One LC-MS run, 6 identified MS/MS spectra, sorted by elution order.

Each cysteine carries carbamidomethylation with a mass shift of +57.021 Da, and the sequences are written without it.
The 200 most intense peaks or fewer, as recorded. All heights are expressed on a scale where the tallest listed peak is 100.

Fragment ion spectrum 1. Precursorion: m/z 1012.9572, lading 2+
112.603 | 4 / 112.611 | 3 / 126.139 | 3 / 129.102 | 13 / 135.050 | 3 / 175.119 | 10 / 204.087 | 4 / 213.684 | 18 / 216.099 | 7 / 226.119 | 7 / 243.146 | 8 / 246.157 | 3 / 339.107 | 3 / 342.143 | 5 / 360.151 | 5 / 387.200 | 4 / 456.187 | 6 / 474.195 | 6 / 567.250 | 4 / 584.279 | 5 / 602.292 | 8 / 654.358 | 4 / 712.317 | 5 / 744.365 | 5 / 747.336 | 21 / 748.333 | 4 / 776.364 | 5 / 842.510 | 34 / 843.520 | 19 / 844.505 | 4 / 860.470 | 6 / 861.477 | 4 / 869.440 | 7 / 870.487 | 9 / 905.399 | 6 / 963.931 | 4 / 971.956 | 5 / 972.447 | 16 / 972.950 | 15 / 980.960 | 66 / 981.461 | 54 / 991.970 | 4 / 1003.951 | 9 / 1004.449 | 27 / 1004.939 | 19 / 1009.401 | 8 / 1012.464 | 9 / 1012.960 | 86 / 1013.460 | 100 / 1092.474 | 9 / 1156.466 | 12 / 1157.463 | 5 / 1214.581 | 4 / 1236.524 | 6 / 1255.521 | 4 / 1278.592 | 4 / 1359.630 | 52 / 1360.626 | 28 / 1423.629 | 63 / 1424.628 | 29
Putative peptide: NTGSNKPAVFM[Oxidation]DCGFHAR
P(correct): 99%
Calculated mass: 2023.8993 Da
Source protein: Carboxypeptidase B (cpb1, F1QJN9)
Residues: 160-177
Ions assigned: y_1 +R at 175.119; y_2 +A at 246.157; y_6 at 747.336; y_8 +M[Oxidation]D at 1009.401; y_9 +F at 1156.466; y_10 +V at 1255.521; y_12 +PA at 1423.629; y_12^2 at 712.317; y_13^2 +K at 776.364; b_2 +NT at 216.099; b_4 +GS at 360.151; b_5 +N at 474.195; b_6 +K at 602.292; b_9 +PAV at 869.440; b_12 +FM[Oxidation]D at 1278.592; y_9-CH4SO at 1092.474; y_12-CH4SO at 1359.630; y_13-CH4SO^2 at 744.365; b_4-H2O at 342.143; b_5-H2O at 456.187; b_6-H2O at 584.279; b_12-CH4SO at 1214.581; parent-CH4SO^2 at 980.960; parent-H2O^2 at 1003.951; parent-NH3^2 at 1004.449; parent^2 at 1012.960; NK internal at 243.146; GSNK internal at 387.200; y_6 M+1 at 748.333; parent-CH4SO^2 M+1 at 981.461; parent^2 M+1 at 1013.460; y_9 M+1 at 1157.463; y_12-CH4SO M+1 at 1360.626; y_12 M+1 at 1424.628

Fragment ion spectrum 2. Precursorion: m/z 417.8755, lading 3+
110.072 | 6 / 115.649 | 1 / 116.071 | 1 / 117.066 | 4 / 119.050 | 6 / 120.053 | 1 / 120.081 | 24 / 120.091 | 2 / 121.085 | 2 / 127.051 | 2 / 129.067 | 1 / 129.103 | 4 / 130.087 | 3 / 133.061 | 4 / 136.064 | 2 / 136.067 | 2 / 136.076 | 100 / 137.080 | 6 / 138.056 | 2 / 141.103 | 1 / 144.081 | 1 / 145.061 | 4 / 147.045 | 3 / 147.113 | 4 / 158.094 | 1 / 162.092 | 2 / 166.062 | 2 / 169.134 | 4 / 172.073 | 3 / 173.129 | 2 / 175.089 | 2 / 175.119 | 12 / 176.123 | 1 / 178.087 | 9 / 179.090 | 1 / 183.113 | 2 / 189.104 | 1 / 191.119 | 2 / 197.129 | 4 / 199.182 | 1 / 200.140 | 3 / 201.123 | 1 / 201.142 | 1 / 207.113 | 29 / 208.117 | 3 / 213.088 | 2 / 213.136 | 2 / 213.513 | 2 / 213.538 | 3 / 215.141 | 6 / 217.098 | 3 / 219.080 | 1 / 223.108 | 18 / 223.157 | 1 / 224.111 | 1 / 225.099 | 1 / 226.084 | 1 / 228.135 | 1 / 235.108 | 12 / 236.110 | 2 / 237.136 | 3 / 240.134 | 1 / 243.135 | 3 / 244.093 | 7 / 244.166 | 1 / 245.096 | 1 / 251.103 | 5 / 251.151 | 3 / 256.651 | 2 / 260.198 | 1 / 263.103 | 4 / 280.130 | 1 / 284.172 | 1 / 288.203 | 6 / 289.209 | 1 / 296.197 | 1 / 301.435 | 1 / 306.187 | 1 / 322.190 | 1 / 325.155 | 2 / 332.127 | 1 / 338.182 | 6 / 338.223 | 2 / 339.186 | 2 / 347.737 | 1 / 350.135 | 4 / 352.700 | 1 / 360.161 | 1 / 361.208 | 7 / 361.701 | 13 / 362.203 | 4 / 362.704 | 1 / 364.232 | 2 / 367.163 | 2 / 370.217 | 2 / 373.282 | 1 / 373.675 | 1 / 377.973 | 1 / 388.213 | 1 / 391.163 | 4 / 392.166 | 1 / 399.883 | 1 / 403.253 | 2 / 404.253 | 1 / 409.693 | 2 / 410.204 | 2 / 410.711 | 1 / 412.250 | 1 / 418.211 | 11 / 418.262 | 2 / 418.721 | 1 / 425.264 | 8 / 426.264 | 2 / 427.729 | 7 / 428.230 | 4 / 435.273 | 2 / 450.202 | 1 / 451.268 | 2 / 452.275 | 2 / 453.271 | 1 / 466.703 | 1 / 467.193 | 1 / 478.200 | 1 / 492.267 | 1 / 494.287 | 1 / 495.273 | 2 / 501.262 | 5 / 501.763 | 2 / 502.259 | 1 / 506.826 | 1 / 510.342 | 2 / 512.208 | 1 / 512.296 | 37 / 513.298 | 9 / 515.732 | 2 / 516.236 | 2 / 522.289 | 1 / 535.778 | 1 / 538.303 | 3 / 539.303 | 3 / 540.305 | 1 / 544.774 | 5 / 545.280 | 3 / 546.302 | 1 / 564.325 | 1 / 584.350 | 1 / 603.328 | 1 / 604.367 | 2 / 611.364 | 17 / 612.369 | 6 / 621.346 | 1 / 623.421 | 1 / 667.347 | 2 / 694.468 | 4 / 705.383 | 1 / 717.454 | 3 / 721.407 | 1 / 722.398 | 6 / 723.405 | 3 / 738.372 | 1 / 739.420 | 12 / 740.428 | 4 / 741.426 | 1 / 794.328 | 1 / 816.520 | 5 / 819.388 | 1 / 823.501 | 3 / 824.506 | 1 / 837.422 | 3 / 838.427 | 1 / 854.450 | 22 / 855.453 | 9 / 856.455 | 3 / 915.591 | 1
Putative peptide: YSFDQVSHLR
P(correct): 99%
Calculated mass: 1250.6044 Da
Source protein: Aldehyde dehydrogenase family 3 member A2a isoform X1 (aldh3a2a, A0A8M3ASN0)
Residues: 417-426
Ions assigned: y_1 +R at 175.119; y_2 +L at 288.203; y_3 +H at 425.264; y_3^2 at 213.136; y_4 +S at 512.296; y_4^2 at 256.651; y_5 +V at 611.364; y_5^2 at 306.187; y_6 +Q at 739.420; y_6^2 at 370.217; y_7 +D at 854.450; y_7^2 at 427.729; y_8^2 +F at 501.262; y_9^2 +S at 544.774; b_2 +YS at 251.103; y_1-NH3 at 158.094; y_4-H2O at 494.287; y_4-NH3 at 495.273; y_6-H2O at 721.407; y_6-NH3 at 722.398; y_6-H2O^2 at 361.208; y_6-NH3^2 at 361.701; y_7-NH3 at 837.422; y_9-H2O^2 at 535.778; a_2 at 223.108; QV-CO internal at 200.140; SF-CO internal at 207.113; SF-H2O internal at 217.098; HL-CO internal at 223.157; SH internal at 225.099; QV internal at 228.135; SF internal at 235.108; DQ internal at 244.093; HL internal at 251.151; FD internal at 263.103; SFD-H2O internal at 332.127; SHL internal at 338.182; SFD internal at 350.135; FDQ internal at 391.163; immonium H at 110.072; immonium F at 120.081; immonium Y at 136.076; immonium F M+1 at 121.085; immonium Y M+1 at 137.080; y_1 M+1 at 176.123; QV-CO internal M+1 at 201.142; SF-CO internal M+1 at 208.117; a_2 M+1 at 224.111; SF internal M+1 at 236.110; DQ internal M+1 at 245.096; y_2 M+1 at 289.209; SHL internal M+1 at 339.186; y_6-NH3^2 M+1 at 362.203; y_6-NH3^2 M+2 at 362.704; FDQ internal M+1 at 392.166; y_3 M+1 at 426.264; y_7^2 M+1 at 428.230; y_8^2 M+1 at 501.763; y_8^2 M+2 at 502.259; y_4 M+1 at 513.298; y_9^2 M+1 at 545.280; y_5 M+1 at 612.369; y_6-NH3 M+1 at 723.405; y_6 M+1 at 740.428; y_6 M+2 at 741.426; y_7-NH3 M+1 at 838.427; y_7 M+1 at 855.453; y_7 M+2 at 856.455

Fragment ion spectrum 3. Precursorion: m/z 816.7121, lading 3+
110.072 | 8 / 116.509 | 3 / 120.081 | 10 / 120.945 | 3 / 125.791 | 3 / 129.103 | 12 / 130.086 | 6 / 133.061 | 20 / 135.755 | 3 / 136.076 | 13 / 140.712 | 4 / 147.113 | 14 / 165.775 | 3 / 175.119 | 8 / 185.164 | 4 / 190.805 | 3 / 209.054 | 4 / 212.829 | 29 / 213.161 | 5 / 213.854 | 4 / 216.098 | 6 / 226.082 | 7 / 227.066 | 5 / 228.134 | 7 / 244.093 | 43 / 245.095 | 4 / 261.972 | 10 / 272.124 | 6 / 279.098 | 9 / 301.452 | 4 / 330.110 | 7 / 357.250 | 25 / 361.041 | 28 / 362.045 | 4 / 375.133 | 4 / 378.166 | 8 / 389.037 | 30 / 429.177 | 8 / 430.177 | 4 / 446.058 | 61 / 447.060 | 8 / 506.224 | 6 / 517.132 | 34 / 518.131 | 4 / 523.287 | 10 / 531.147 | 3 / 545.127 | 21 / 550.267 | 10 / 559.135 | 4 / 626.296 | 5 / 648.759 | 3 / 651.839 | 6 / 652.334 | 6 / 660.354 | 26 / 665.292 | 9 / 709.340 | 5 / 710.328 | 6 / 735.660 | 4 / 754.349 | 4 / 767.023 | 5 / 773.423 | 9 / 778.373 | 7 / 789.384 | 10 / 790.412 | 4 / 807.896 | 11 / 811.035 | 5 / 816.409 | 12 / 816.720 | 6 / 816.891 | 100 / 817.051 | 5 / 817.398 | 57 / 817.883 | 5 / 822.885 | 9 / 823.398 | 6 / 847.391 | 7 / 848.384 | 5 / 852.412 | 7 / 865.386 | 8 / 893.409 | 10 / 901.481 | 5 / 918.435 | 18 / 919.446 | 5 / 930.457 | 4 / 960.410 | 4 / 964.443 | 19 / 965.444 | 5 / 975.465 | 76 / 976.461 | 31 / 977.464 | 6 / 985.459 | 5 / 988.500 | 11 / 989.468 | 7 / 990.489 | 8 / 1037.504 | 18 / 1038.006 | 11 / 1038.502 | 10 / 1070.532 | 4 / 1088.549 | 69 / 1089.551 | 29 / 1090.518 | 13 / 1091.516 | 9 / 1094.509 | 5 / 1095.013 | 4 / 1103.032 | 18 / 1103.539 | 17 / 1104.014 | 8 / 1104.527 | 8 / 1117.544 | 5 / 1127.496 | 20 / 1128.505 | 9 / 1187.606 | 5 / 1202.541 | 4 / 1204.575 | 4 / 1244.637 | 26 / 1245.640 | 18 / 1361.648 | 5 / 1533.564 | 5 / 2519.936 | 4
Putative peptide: DQMSQTLHFDGAESQIHAGFTK
P(correct): 90%
Calculated mass: 2447.1176 Da
Source protein: Serpin B6 (serpinb1l3, Q7T309)
Residues: 52-73
Ions assigned: y_1 +K at 147.113; y_5 at 523.287; y_6 +H at 660.354; y_7 +I at 773.423; y_8 +Q at 901.481; y_10 +ES at 1117.544; y_14^2 at 754.349; y_15^2 +H at 822.885; y_19^2 at 1037.504; y_20^2 +M at 1103.032; y_21^3 +Q at 778.373; b_2 +DQ at 244.093; b_3 +M at 375.133; y_1-H2O at 129.103; y_1-NH3 at 130.086; y_18-NH3^2 at 985.459; y_20-NH3^2 at 1094.509; b_2-H2O at 226.082; b_2-NH3 at 227.066; a_2 at 216.098; parent-NH3^3 at 811.035; immonium H at 110.072; immonium F at 120.081; b_2 M+1 at 245.095; y_19^2 M+1 at 1038.006; y_19^2 M+2 at 1038.502; y_20-NH3^2 M+1 at 1095.013; y_20^2 M+1 at 1103.539

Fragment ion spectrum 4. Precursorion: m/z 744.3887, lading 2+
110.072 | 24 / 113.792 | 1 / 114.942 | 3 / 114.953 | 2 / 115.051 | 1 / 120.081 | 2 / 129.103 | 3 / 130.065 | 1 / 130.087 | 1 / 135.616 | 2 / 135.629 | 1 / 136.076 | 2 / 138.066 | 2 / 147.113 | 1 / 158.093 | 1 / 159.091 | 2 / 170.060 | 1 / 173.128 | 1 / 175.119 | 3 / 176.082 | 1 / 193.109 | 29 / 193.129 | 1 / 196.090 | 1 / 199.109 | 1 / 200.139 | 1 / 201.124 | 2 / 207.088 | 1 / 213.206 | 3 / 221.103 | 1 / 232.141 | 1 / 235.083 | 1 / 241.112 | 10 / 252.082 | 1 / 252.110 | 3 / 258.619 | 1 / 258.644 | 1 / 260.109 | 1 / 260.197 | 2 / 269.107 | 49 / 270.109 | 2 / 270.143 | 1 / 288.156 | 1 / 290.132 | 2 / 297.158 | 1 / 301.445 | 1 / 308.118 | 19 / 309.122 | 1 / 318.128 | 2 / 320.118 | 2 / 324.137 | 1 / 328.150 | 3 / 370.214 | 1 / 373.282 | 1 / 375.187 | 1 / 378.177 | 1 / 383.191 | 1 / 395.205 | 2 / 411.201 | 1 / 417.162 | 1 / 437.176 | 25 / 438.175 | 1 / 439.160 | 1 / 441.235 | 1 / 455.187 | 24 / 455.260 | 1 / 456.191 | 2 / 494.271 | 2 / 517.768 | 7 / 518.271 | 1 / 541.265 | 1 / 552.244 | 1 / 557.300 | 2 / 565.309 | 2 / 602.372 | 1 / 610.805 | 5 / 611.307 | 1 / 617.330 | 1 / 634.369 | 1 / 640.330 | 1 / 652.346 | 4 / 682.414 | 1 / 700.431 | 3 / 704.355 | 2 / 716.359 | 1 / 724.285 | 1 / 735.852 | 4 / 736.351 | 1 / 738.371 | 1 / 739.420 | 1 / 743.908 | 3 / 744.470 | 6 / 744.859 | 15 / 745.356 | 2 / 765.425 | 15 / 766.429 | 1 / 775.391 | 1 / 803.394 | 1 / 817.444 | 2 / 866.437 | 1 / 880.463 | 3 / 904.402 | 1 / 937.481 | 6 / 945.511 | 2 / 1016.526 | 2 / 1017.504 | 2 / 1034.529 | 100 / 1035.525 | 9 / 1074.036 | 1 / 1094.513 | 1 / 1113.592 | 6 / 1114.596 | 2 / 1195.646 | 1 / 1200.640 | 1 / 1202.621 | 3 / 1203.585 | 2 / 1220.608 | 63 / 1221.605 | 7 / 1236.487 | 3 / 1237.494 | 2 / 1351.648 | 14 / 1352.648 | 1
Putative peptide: SSLSPAQISAELER
P(correct): 90%
Calculated mass: 1486.7627 Da
Source protein: Eukaryotic translation initiation factor 4 gamma 1-like isoform X1 (eif4g1b, A0AC58HE06)
Residues: 1530-1543
Ions assigned: y_1 +R at 175.119; y_5 at 617.330; y_6 +S at 704.355; y_7 +I at 817.444; y_8 +Q at 945.511; y_9 +A at 1016.526; y_10 +P at 1113.592; y_10^2 at 557.300; y_11 +S at 1200.640; b_3 +SSL at 288.156; b_4 +S at 375.187; y_1-NH3 at 158.093; b_3-H2O at 270.143; y_10 M+1 at 1114.596
Looks chimeric with: HMWPGDLSAVYGR (2+, m/z 744.86): y_2 at 232.141; b_2 at 269.107; y_3 at 395.205; b_3 at 455.187; y_4 at 494.271; b_4 at 552.244; y_5 at 565.309; y_6 at 652.346; b_6 at 724.285; y_7 at 765.425; y_9 at 937.481; y_10 at 1034.529; b_10 at 1094.513; y_11 at 1220.608; y_12 at 1351.648

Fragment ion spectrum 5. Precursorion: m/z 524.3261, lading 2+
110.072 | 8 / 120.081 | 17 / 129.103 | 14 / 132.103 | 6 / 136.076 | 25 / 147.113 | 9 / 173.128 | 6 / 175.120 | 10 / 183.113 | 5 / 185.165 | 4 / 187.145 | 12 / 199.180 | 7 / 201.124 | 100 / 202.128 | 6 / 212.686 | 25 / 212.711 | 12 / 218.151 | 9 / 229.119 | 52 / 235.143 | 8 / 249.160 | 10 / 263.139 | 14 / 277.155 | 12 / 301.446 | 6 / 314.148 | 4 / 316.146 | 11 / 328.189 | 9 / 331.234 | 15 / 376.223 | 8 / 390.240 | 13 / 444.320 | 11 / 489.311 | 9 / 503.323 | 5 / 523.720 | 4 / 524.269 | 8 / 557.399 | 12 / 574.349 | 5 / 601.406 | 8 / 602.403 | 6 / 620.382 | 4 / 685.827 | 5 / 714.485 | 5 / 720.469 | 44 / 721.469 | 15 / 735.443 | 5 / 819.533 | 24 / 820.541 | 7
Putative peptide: DLVYILLAK
P(correct): 99%
Calculated mass: 1046.6376 Da
Source protein: Integrator complex subunit 8 (ints8, A3KQN9)
Residues: 567-575
Ions assigned: y_1 +K at 147.113; y_2 +A at 218.151; y_3 +L at 331.234; y_4 +L at 444.320; y_5 +I at 557.399; y_6 +Y at 720.469; y_7 +V at 819.533; b_2 +DL at 229.119; b_3 +V at 328.189; y_1-H2O at 129.103; a_2 at 201.124; VY-CO internal at 235.143; YI-CO internal at 249.160; VY internal at 263.139; YI internal at 277.155; LVY internal at 376.223; YIL internal at 390.240; LVYI internal at 489.311; YILL internal at 503.323; immonium Y at 136.076; a_2 M+1 at 202.128; y_6 M+1 at 721.469; y_7 M+1 at 820.541

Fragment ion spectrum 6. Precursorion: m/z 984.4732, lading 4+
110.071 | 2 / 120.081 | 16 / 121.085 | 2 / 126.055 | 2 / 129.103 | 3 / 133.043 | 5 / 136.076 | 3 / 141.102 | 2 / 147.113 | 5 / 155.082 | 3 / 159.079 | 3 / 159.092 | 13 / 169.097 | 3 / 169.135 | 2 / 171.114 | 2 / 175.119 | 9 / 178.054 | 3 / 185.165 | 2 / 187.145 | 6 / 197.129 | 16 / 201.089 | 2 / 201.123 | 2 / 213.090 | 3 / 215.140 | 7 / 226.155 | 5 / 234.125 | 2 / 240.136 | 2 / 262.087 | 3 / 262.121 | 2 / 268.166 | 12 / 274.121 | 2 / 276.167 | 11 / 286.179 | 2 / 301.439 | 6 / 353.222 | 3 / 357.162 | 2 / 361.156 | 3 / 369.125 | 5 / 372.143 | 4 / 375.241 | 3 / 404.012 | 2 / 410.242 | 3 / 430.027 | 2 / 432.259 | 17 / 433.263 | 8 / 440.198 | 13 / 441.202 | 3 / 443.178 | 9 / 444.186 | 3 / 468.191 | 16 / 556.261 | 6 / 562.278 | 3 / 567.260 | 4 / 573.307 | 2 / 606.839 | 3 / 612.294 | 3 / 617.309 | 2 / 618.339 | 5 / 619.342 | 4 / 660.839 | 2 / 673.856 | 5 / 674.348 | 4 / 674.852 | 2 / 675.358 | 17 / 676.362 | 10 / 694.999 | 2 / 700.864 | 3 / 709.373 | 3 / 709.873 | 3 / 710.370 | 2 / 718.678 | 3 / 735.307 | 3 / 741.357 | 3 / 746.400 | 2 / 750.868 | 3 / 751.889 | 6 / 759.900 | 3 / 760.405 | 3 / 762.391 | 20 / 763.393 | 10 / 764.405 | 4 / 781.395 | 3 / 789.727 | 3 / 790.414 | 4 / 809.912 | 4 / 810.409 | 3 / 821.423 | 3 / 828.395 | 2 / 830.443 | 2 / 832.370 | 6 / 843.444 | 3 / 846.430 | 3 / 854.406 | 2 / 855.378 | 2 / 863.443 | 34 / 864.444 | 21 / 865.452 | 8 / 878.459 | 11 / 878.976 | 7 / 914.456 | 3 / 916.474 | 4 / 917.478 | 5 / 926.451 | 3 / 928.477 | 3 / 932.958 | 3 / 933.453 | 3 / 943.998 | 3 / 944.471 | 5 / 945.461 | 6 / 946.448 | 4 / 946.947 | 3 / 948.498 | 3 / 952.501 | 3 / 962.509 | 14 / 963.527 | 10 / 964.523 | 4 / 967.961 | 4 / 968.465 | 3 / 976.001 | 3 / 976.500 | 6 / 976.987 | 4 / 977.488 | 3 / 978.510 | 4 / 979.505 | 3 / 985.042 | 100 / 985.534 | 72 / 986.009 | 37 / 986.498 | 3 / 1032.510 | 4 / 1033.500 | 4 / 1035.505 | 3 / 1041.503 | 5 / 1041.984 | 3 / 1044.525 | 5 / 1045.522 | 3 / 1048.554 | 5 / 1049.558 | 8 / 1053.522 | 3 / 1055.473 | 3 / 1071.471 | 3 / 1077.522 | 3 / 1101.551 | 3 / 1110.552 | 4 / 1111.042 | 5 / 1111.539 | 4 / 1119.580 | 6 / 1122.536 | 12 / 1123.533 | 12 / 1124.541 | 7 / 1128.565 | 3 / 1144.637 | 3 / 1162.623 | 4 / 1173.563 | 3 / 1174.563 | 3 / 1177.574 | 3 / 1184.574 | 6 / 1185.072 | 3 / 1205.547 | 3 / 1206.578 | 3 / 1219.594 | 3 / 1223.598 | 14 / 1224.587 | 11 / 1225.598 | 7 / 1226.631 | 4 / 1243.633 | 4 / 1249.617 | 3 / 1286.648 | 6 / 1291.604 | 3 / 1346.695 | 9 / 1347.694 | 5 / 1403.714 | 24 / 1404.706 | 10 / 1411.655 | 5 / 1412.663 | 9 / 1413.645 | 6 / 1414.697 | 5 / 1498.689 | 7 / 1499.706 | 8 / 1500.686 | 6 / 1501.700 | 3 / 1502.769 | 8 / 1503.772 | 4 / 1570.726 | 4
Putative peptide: LTAPASLNAHVSPVCLAEASDNFASGMTCVTSGWGVTR
P(correct): 90%
Calculated mass: 3933.8448 Da
Source protein: chymotrypsin (ctrb.3, Q561U4)
Residues: 128-165
Ions assigned: y_1 +R at 175.119; y_2 +T at 276.167; y_3 +V at 375.241; y_4 +G at 432.259; y_5 +W at 618.339; y_6 +G at 675.358; y_7 +S at 762.391; y_8 +T at 863.443; y_9 +V at 962.509; y_10 +C at 1122.536; y_11 +T at 1223.598; y_11^2 at 612.294; y_13 +GM at 1411.655; y_14 +S at 1498.689; b_2 +LT at 215.140; b_3 +A at 286.179; b_12 at 1162.623; b_15^2 +PVC at 759.900; b_18^2 +LAE at 916.474; y_11-NH3 at 1206.578; b_2-H2O at 197.129; b_3-H2O at 268.166; b_12-NH3^2 at 573.307; b_17-NH3^2 at 843.444; b_20-H2O^2 at 986.498; b_21-NH3^2 at 1044.525; a_2 at 187.145; AP-CO internal at 141.102; AS internal at 159.079; AP internal at 169.097; AE internal at 201.089; SL internal at 201.123; NF-CO internal at 234.125; APA internal at 240.136; TC internal at 262.087; NF internal at 262.121; CL internal at 274.121; PVC internal at 357.162; TCV internal at 361.156; immonium H at 110.071; immonium F at 120.081; immonium C(cam) at 133.043; immonium W at 159.092; immonium F M+1 at 121.085; y_4 M+1 at 433.263; y_5 M+1 at 619.342; y_6 M+1 at 676.362; b_15^2 M+1 at 760.405; y_7 M+1 at 763.393; y_8 M+1 at 864.444; y_8 M+2 at 865.452; y_10 M+1 at 1123.533; y_10 M+2 at 1124.541; y_13 M+1 at 1412.663

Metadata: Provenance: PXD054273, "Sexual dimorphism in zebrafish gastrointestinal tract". Taxonomy: Danio rerio. Recorded for this sample: material: gastrointestinal tract. The sample was digested using trypsin. Data were collected with HCD fragmentation on Q Exactive HF.